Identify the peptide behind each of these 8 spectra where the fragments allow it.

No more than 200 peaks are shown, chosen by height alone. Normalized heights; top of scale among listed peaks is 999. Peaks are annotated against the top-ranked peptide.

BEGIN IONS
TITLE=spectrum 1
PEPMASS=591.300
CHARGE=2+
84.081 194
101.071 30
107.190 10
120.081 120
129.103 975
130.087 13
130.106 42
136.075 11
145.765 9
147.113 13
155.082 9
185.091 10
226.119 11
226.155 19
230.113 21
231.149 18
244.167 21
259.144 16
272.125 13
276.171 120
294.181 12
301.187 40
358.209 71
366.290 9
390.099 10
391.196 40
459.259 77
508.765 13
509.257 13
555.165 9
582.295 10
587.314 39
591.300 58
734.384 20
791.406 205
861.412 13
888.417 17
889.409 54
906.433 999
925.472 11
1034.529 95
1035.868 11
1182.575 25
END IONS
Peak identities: y9 at 906.43 | y1-H2O at 129.10 | y8 at 791.41 | imm K-NH3 at 84.08 | b2 at 276.17 | imm F at 120.08 | y10 at 1034.53 | y5 at 459.26 | y4 at 358.21 | precursor++ at 591.30 | y9-NH3 at 889.41 | y1-H2O isotope at 130.11 | y3 at 301.19 | b3 at 391.20 | y6 at 587.31 | imm Q at 101.07 | y2 at 244.17 | internal QT at 230.11 | y7 at 734.38 | y2-H2O at 226.16 | y9-H2O at 888.42 | b2-NH3 at 259.14 | y1 at 147.11 | y1-NH3 at 130.09 | y10-H2O++ at 508.77 | y10-NH3++ at 509.26 | precursor-H2O++ at 582.30 | internal GP at 155.08
Candidate: FKN(deam)GFQTGGPK (confidence 0.99)

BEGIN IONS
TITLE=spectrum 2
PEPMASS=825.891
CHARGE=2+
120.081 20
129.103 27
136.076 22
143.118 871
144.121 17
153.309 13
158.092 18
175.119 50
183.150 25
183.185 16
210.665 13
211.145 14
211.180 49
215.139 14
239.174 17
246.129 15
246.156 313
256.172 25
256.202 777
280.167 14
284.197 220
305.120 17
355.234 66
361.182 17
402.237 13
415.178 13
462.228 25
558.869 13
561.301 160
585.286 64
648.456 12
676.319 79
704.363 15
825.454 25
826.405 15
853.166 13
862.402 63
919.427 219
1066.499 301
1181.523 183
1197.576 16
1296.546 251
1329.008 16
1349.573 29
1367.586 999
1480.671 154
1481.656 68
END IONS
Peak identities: y12 at 1367.59 | a1 at 143.12 | a2 at 256.20 | y2 at 246.16 | y9 at 1066.50 | y11 at 1296.55 | b2 at 284.20 | y8 at 919.43 | y10 at 1181.52 | y5 at 561.30 | y13 at 1480.67 | y6 at 676.32 | b3 at 355.23 | b5 at 585.29 | y7 at 862.40 | y1 at 175.12 | y12-H2O at 1349.57 | y4 at 462.23 | imm F at 120.08 | y1-NH3 at 158.09 | y3 at 361.18 | a1 isotope at 144.12
Candidate: (cam)-ILADDFGWDVTDAR (confidence 0.75)

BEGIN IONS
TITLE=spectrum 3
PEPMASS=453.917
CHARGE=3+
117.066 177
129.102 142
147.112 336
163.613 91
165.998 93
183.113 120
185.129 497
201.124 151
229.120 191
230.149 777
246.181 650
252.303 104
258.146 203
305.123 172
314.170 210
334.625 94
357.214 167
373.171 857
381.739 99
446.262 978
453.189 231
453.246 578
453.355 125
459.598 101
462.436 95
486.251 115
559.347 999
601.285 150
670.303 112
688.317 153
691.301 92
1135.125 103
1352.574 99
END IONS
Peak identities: y5 at 559.35 | y4 at 446.26 | b3 at 373.17 | a2 at 230.15 | y2 at 246.18 | internal IA at 185.13 | y1 at 147.11 | internal IAE at 314.17 | b2 at 258.15 | internal LD at 229.12 | a1 at 117.07 | y3-H2O at 357.21 | b6 at 688.32 | internal SI at 201.12 | b5 at 601.29 | y1-H2O at 129.10 | internal SI-H2O at 183.11 | b4 at 486.25 | b6-H2O at 670.30
Candidate: (cam)-SLDLDSIIAEVK (confidence 0.70)

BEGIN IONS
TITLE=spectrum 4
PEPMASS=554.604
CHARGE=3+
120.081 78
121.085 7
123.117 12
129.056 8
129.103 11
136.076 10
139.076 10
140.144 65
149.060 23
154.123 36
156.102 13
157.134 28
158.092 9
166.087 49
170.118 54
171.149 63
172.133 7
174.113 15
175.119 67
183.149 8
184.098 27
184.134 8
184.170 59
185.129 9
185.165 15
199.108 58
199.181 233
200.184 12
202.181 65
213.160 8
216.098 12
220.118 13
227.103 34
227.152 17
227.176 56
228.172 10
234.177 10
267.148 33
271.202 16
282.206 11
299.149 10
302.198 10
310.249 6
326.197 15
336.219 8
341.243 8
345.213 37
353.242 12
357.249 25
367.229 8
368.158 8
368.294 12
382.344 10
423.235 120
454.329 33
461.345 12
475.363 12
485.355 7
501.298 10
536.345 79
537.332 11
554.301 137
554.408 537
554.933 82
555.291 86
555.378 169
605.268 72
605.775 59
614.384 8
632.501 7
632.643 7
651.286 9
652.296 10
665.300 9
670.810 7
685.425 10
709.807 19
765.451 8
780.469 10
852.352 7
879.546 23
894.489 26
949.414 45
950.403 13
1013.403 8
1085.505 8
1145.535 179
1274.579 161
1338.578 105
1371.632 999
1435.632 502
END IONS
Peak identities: y12-CH4SO at 1371.63 | y12 at 1435.63 | a2 at 199.18 | y10-CH4SO at 1145.54 | y11-CH4SO at 1274.58 | y3 at 423.24 | y11 at 1338.58 | imm F at 120.08 | y10++ at 605.27 | y1 at 175.12 | b2 at 227.18 | y12-NH3++ at 709.81 | a2 isotope at 200.18 | y1-NH3 at 158.09 | imm F isotope at 121.09
Candidate: IIPEFM(ox)LQGGDFTR and a sodium ion in place of a proton (+21.982 Da), position not fixed by the fragments (confidence 0.25)

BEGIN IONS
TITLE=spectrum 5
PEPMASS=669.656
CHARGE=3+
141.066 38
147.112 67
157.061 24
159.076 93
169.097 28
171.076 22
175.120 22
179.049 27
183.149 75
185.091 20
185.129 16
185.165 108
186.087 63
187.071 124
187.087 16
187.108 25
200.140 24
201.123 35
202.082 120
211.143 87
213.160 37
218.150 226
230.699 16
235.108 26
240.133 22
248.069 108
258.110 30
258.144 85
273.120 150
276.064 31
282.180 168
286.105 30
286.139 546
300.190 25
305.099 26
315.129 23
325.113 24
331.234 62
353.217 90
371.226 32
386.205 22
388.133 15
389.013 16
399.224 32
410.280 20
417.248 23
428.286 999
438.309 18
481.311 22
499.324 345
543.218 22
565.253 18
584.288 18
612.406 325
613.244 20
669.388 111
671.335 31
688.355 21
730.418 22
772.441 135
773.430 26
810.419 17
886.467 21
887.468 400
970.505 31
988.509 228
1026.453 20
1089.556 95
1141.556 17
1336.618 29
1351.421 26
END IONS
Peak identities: y4 at 428.29 | b3 at 286.14 | y8 at 887.47 | y5 at 499.32 | y6 at 612.41 | y9 at 988.51 | y2 at 218.15 | internal LAP at 282.18 | internal SNA at 273.12 | y7 at 772.44 | b2 at 187.07 | internal SN at 202.08 | internal SC(cam) at 248.07 | internal VI-CO at 185.17 | y10 at 1089.56 | a2 at 159.08 | internal APLA at 353.22 | internal PL at 211.14 | a3 at 258.14 | internal PL-CO at 183.15 | y1 at 147.11 | internal NA at 186.09 | y3 at 331.23 | internal VI at 213.16 | y2-NH3 at 201.12 | a4 at 371.23 | b4 at 399.22 | y9-H2O at 970.51 | internal N(deam)C(cam) at 276.06 | b7 at 671.34 | y12 at 1336.62 | internal AP at 169.10 | internal VIS at 300.19 | y2-H2O at 200.14 | internal ISNA at 386.21 | internal LA at 185.13
Candidate: ADVISNASC(cam)TTN(deam)C(cam)LAPLAK (confidence 0.99)

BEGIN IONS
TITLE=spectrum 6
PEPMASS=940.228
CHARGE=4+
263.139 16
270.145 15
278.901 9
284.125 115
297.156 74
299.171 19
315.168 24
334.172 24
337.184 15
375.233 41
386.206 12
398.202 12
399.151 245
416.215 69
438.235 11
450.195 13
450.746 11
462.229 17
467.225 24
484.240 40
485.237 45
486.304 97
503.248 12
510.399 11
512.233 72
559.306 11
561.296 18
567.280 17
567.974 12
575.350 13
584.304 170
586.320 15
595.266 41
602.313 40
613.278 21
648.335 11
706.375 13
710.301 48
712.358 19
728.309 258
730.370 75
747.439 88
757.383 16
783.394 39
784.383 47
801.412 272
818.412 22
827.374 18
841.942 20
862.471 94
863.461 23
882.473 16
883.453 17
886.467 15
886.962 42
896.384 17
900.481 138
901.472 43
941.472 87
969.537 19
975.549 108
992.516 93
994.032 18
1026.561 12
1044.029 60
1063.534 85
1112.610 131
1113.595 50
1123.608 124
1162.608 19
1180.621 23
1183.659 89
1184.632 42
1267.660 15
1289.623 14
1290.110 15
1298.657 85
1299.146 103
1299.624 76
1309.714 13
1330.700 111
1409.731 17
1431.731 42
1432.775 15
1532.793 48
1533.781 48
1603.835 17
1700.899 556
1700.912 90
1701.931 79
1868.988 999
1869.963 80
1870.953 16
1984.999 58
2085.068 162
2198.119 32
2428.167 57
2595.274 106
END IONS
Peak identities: y18 at 1868.99 | y16 at 1700.90 | b8 at 801.41 | internal PADD at 399.15 | b6-H2O at 584.30 | y20 at 2085.07 | b9 at 900.48 | y10 at 1112.61 | internal PAD at 284.13 | b13 at 1330.70 | y9 at 975.55 | y8 at 862.47 | y19++ at 992.52 | y11 at 1183.66 | y7 at 747.44 | y25++ at 1298.66 | b10 at 1063.53 | b7 at 730.37 | b3-H2O at 297.16 | internal PADDL at 512.23 | b4 at 416.22 | b24 at 2428.17 | y14 at 1532.79 | b8-NH3 at 784.38 | b5-H2O at 485.24 | y13 at 1431.73 | y3 at 375.23 | b6 at 602.31 | b8-H2O at 783.39 | y21 at 2198.12 | b3 at 315.17 | y16-H2O++ at 841.94 | internal VQA at 299.17 | b11 at 1162.61 | b7-H2O at 712.36 | y15 at 1603.84 | b9-NH3 at 883.45 | internal VY at 263.14 | b9-H2O at 882.47 | y17++ at 886.47 | internal PAT at 270.15 | y25-H2O++ at 1289.62 | y5 at 575.35 | internal SVQA at 386.21 | b4-H2O at 398.20 | b5 at 503.25 | internal PAPAT at 438.24
Candidate: (cam)-GSITSVQAVYVPADDLTDPAPATTFAHLDATTVLSR (confidence 0.50)

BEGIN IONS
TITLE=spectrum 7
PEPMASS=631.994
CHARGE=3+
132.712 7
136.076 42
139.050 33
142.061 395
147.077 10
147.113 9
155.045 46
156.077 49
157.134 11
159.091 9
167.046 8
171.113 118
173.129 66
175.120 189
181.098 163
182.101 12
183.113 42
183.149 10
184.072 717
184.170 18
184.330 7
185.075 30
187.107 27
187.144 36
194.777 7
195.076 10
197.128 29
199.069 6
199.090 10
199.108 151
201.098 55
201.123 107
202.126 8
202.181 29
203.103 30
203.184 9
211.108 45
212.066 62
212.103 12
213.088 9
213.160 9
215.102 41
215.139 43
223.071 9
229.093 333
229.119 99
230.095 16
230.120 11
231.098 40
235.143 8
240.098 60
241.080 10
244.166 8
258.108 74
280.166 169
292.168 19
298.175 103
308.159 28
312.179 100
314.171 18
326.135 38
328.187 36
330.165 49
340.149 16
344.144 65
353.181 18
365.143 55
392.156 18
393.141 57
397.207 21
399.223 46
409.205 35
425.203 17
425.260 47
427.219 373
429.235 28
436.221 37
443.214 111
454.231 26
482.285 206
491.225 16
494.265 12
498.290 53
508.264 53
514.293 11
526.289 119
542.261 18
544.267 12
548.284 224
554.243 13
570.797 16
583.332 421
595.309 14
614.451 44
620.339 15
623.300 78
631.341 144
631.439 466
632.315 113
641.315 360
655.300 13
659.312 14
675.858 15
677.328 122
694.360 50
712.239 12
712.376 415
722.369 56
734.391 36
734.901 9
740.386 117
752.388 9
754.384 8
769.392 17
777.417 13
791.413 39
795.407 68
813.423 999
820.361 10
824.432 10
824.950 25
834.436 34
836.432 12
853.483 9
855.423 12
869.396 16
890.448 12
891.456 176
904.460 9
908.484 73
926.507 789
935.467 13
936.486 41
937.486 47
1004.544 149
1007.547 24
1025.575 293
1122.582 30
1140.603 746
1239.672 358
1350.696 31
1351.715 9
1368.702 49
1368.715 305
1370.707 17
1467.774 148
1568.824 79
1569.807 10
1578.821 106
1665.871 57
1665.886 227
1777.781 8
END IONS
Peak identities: y7 at 813.42 | y8 at 926.51 | y10 at 1140.60 | y5 at 583.33 | y6 at 712.38 | internal PTVE at 427.22 | internal PTVEVD at 641.32 | y11 at 1239.67 | b2 at 229.09 | y12 at 1368.72 | y9 at 1025.58 | y15 at 1665.89 | y4 at 482.29 | y1 at 175.12 | internal PTV-H2O at 280.17 | internal PT-H2O at 181.10 | internal PT at 199.11 | y13 at 1467.77 | internal PTVEV at 526.29 | internal GL at 171.11 | internal VEVD at 443.21 | internal TV at 201.12 | internal PTV at 298.18 | y2 at 312.18 | internal VE at 229.12 | y14 at 1568.82 | y7-H2O at 795.41 | internal TV-CO at 173.13 | internal EVD at 344.14 | b2-NH3 at 212.07 | a2 at 201.10 | y6-H2O at 694.36 | internal TVE at 330.17 | y3 at 425.26 | internal VE-H2O at 211.11 | internal LT at 215.14 | internal TV-H2O at 183.11 | internal VD at 215.10 | internal TE at 231.10 | internal EVD-H2O at 326.14 | internal VEV at 328.19 | y13++ at 734.39 | internal LT-CO at 187.14 | y12-H2O at 1350.70 | y10-H2O at 1122.58 | internal TE-CO at 203.10 | internal LT-H2O at 197.13 | internal TVEV at 429.24 | internal VD-CO at 187.11 | y5++ at 292.17 | internal VDV at 314.17 | b2 isotope at 230.10 | b8 at 869.40 | y12-H2O++ at 675.86 | y11++ at 620.34 | b6 at 655.30 | internal PT-H2O isotope at 182.10 | internal NP at 212.10 | internal VE isotope at 230.12 | y15-H2O++ at 824.43 | internal VL at 213.16 | internal TE-H2O at 213.09 | internal TV isotope at 202.13
Candidate: (cam)-GNPTVEVDVLTETGLHR (confidence 0.65)

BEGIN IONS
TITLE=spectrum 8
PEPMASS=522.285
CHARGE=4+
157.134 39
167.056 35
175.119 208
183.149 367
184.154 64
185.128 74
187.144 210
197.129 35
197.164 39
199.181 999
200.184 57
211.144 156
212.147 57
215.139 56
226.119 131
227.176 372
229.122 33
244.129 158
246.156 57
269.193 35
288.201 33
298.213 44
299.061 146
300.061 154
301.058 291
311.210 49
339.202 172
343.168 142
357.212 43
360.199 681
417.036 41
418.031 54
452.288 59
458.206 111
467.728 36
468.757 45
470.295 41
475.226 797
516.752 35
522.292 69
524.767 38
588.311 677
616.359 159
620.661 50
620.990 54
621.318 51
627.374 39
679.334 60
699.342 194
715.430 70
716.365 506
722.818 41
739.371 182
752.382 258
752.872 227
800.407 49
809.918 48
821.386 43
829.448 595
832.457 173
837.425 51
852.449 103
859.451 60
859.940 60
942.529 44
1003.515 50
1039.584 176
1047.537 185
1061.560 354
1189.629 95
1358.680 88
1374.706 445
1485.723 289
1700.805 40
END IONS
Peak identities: no ion series assigned
Candidate: no peptide assigned

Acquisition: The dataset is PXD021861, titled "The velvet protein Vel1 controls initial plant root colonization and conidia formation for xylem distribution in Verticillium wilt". Derived from Verticillium dahliae JR2. Proteolytic enzyme: trypsin. Measured on Q Exactive HF. Processing: isotope clusters collapsed and converted to charge 1; other peaks left as measured.